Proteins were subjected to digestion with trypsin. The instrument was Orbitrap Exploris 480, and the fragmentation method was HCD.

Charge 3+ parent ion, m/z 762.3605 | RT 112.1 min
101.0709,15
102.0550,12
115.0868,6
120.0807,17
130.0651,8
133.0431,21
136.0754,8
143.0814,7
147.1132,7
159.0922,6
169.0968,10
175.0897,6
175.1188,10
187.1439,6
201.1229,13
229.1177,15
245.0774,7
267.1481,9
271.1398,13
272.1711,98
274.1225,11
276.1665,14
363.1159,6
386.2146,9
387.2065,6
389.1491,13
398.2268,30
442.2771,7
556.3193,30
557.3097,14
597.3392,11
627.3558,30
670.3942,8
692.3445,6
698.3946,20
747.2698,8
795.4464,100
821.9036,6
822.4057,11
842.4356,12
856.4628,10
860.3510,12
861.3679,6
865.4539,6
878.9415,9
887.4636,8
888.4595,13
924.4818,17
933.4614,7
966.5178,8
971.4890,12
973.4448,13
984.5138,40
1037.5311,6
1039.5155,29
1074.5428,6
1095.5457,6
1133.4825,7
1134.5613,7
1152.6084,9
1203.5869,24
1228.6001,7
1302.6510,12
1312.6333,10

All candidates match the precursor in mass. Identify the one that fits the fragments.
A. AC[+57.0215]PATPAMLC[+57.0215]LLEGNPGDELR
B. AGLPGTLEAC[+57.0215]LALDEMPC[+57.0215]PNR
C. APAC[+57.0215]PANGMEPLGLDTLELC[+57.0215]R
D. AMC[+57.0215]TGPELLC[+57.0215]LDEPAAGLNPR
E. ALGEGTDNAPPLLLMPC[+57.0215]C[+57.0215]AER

D, which is AMC[+57.0215]TGPELLC[+57.0215]LDEPAAGLNPR. Compare the matched b and y ions: 1 for A, 2 for B, 2 for C, 15 for D and 1 for E.

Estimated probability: 99%
What each peak is:
| m/z | ion |
|---|---|
| 102.0550 | immonium E |
| 115.0868 | int(AA-CO) |
| 133.0431 | immonium C(cam) |
| 143.0814 | int(AA) |
| 169.0968 | int(PA) |
| 175.0897 | a2 |
| 175.1188 | y1 |
| 201.1229 | int(LD-CO) |
| 229.1177 | int(LD) |
| 245.0774 | int(DE) |
| 272.1711 | y2 |
| 274.1225 | int(LC[+57.0215]) |
| 363.1159 | b3 |
| 386.2146 | y3 |
| 387.2065 | int(LLC[+57.0215]) |
| 389.1491 | int(C[+57.0215]LD) |
| 398.2268 | y8(2+) |
| 556.3193 | y5 |
| 627.3558 | y6 |
| 698.3946 | y7 |
| 795.4464 | y8 |
| 924.4818 | y9 |
| 973.4448 | b9 |
| 1039.5155 | y10 |
| 1133.4825 | b10 |
| 1152.6084 | y11 |
| 1312.6333 | y12 |